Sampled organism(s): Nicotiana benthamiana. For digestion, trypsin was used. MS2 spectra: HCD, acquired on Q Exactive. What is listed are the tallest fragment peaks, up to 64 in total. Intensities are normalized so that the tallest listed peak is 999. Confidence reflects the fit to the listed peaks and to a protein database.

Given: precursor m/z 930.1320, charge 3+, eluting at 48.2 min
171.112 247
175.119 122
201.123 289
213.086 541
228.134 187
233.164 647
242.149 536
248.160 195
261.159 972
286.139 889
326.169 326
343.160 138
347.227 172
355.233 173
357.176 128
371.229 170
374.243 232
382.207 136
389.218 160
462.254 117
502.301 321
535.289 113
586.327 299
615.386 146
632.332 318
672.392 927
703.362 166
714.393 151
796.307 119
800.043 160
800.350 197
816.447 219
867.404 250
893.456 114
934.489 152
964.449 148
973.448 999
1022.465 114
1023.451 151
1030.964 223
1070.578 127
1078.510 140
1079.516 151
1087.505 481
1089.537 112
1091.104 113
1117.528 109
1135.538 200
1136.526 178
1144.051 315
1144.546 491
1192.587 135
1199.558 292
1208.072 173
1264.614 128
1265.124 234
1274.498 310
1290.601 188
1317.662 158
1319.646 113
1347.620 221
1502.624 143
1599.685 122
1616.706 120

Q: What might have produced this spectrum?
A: LFIQIIDPDHEDRFDFDPLDVTK (99%)

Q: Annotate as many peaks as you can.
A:
248.160,y2
347.227,y3
462.254,y4
672.392,y6
934.489,y8
867.404,y14^2
973.448,y16^2
1030.964,y17^2
1087.505,y18^2
1144.051,y19^2
1208.072,y20^2
1264.614,y21^2
261.159,b2
374.243,b3
502.301,b4
615.386,b5
964.449,y16-H2O^2
1135.538,y19-NH3^2
1199.558,y20-NH3^2
233.164,a2
201.123,int(VT)
213.086,int(DP)
242.149,int(IQ)
326.169,int(IDP)
355.233,int(IQI)
389.218,int(FIQ)
1144.546,y19^2 13C
1265.124,y21^2 13C

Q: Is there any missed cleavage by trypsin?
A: Missed cleavage count: 1; located after R13.

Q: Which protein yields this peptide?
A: Catalase (LOC104241240, A0A1U7Y5F1, Nicotiana sylvestris), residues 269 to 291; number of other genes with the same peptide: 1.

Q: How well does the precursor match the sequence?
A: Theoretical m/z = 930.1325, thus error = -0.5 ppm.

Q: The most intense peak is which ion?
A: m/z 973.448 corresponds to y16^2, i.e. the last 16 residues (PDHEDRFDFDPLDVTK), charge 2+.